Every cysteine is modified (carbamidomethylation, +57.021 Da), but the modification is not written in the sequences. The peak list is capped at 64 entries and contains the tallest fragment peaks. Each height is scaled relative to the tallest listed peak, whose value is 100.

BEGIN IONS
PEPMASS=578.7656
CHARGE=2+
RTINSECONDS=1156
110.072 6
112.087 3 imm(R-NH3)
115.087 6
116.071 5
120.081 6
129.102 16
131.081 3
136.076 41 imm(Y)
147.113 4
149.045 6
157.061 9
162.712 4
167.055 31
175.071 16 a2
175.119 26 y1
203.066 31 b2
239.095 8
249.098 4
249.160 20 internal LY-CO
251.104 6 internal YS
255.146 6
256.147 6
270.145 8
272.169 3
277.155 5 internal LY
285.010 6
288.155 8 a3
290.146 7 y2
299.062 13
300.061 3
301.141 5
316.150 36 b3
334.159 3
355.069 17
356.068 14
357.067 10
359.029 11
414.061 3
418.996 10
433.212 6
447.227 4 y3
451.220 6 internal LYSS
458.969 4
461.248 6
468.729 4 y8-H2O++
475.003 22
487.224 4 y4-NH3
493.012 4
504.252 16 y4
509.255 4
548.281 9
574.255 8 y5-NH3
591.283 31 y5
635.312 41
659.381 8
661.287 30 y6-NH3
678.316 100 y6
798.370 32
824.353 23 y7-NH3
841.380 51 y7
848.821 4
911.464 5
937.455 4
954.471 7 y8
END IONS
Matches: {"SDLYSSGR(cit)DR": "90%"}
Modified residues: citrullination on R8
Mass error: +0.9 ppm
Backbone bonds with an ion: 8 of 9
From protein: RNA-binding motif protein, X chromosome (RBMX, P38159)
Organism: Homo sapiens

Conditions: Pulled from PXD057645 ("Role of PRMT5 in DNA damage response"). Sample from Homo sapiens. Proteolysis was carried out with trypsin. Instrument: Orbitrap Exploris 240; fragmentation: HCD.